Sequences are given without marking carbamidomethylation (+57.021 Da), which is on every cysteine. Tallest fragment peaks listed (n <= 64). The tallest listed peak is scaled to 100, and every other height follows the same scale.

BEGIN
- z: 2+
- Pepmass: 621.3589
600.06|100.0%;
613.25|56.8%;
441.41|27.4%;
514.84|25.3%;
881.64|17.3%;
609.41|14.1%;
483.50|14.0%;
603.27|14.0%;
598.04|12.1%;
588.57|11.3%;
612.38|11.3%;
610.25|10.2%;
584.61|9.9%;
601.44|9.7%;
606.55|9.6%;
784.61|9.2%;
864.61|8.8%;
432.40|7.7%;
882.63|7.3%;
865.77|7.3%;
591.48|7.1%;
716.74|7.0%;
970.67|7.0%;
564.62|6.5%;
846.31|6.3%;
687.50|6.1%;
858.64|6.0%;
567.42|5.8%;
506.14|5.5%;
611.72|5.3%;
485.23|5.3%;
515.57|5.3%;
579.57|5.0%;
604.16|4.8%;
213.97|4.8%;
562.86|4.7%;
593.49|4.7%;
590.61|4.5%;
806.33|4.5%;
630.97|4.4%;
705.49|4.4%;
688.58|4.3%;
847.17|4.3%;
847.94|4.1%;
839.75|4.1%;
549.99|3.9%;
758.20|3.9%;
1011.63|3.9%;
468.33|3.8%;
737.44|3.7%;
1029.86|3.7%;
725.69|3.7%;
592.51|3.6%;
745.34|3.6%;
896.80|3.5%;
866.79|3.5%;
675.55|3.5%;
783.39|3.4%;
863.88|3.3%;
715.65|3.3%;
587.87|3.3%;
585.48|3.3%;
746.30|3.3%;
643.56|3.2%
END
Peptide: unidentified

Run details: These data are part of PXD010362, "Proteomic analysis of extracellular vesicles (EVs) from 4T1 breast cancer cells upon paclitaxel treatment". The sample was sourced from Mus musculus. Recorded for this sample: strain: 4T1; material: extracellular vesicles; treatment: paclitaxel; time: 72 h; medium: EV-depleted medium with 5% FBS. Spectrometer: LTQ Orbitrap Elite. Fragments were measured at unit resolution, so match them within 0.5 m/z.